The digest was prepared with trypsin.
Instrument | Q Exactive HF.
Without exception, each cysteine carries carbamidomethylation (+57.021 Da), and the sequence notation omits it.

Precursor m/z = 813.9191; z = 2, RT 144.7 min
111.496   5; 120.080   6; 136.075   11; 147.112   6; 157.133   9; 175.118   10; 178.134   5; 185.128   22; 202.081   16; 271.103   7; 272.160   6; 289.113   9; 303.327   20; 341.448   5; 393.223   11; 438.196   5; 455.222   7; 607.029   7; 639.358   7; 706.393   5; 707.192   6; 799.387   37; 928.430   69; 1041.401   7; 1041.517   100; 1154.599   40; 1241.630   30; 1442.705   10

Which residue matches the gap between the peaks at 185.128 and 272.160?
The spacing of 87.032 matches serine (S), whose residue mass is 87.032.

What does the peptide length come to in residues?
Number of residues: 14.

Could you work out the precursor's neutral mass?
The calculation (m/z − 1.00728) × 2 returns 1625.824 Da.

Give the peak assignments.
175.118 (y1) | 393.223 (y3) | 639.358 (y5) | 799.387 (y6) | 928.430 (y7) | 1041.517 (y8) | 1154.599 (y9) | 1241.630 (y10) | 1442.705 (y12) | 185.128 (b2) | 272.160 (b3) | 455.222 (b5-H2O) | 157.133 (a2) | 202.081 (SN internal) | 271.103 (SNS-H2O internal) | 289.113 (SNS internal) | 120.080 (Imm-F)

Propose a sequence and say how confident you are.
LASNSLLECFVFAR
Estimated confidence: firm, 99%
Other candidates: nothing close

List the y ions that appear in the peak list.
y1, y3, y5, y6, y7, y8, y9, y10 and y12.